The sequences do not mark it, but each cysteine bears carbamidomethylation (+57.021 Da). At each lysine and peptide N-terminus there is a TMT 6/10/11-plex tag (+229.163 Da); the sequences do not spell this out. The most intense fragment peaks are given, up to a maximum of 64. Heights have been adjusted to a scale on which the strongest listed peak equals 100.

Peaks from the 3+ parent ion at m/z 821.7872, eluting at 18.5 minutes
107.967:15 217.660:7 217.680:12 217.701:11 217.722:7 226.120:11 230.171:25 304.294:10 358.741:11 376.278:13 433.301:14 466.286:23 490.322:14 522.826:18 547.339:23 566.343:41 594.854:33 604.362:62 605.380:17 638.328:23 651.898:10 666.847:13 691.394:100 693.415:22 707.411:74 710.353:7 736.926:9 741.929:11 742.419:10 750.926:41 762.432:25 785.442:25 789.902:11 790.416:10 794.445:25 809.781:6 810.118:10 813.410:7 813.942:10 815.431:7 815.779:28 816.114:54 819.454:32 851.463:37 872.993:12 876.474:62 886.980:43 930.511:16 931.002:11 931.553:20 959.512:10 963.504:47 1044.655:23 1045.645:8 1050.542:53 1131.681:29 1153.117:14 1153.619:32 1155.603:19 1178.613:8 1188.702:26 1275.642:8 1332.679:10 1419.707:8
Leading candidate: KESQLSGPQSSGGASGGGGK
Certainty: near certain, 99%
Modifications: only the fixed ones
Molecular formula: C94[13C]12H178N27[15N]3O36
Theoretical neutral mass: 2462.3334 Da
Error: +2.6 ppm
Share of listed intensity explained: 81%
Cleavages seen: 17 of 19
Source protein: AFG3 like matrix AAA peptidase subunit 2 (Afg3l2, F1LN92)
Precursor neutral mass: 2462.340 Da
Order not shown by the fragments: K1-E2, S3-Q4
Peak annotations:
226.120 internal PQ
230.171 intact tag
358.741 b2++
376.278 y1
433.301 y2
466.286 b4++
490.322 y3
522.826 b5++
547.339 y4
566.343 b6++
594.854 b7++
604.362 y5
638.328 y13++
666.847 y14++
691.394 y6
707.411 b9++
710.353 y15++
741.929 b10-H2O++
742.419 b10-NH3++
750.926 b10++
762.432 y7
785.442 b11-H2O++
794.445 b11++
813.942 b12-H2O++
815.779 parent-H2O+++
816.114 parent-NH3+++
819.454 y8
851.463 b13++
876.474 y9
886.980 b14++
930.511 b15++
931.553 b4
963.504 y10
1044.655 b5
1050.542 y11
1131.681 b6
1178.613 y12
1188.702 b7
1275.642 y13
1332.679 y14
1419.707 y15

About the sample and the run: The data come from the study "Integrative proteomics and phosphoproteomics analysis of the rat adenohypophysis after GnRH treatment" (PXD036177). The sample was sourced from Rattus norvegicus. Experimental condition: material: adenohypophysis; multiplexed conditions: negative control and GnRH (gonadorelin) treated. Protease used: trypsin. The spectra come from Q Exactive HF, and fragmentation was by HCD.